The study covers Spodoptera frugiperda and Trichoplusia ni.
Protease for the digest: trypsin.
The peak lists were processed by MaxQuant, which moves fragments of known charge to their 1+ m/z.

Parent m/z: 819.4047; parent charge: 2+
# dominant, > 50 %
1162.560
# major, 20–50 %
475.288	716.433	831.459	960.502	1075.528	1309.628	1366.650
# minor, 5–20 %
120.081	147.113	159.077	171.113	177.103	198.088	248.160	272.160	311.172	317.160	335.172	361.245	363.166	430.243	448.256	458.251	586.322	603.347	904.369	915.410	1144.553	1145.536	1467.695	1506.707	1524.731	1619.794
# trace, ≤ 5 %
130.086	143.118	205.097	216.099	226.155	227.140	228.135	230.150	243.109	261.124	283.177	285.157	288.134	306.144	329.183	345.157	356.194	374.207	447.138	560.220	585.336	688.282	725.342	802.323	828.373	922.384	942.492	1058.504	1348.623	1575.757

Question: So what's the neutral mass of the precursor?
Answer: 1636.795 Da [(m/z − 1.00728) × 2].

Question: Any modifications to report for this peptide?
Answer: None to report.

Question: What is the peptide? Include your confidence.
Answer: IGTGFSDEDLQNLTK
Reliability: secure
Could also be: nothing close

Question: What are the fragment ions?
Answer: 120.081: imm. F, 130.086: y1-NH3, 143.118: a2, 147.113: y1, 159.077: GT internal, 171.113: b2, 177.103: GF-CO internal, 198.088: GTG-H2O internal, 205.097: GF internal, 216.099: GTG internal, 228.135: NL internal, 230.150: y2-H2O, 243.109: QN internal, 248.160: y2, 272.160: b3, 288.134: TGF-H2O internal, 306.144: TGF internal, 311.172: b4-H2O, 329.183: b4, 356.194: LQN internal, 361.245: y3, 363.166: GTGF internal, 447.138: SDED internal, 475.288: y4, 585.336: y5-H2O, 586.322: y5-NH3, 603.347: y5, 716.433: y6, 725.342: y13-H2O^2, 831.459: y7, 904.369: b9-H2O, 922.384: b9, 942.492: y8-H2O, 960.502: y8, 1058.504: y9-NH3, 1075.528: y9, 1144.553: y10-H2O, 1145.536: y10-NH3, 1162.560: y10, 1309.628: y11, 1366.650: y12, 1467.695: y13, 1506.707: y14-H2O, 1524.731: y14

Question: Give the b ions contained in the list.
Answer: b2, b3, b4 and b9.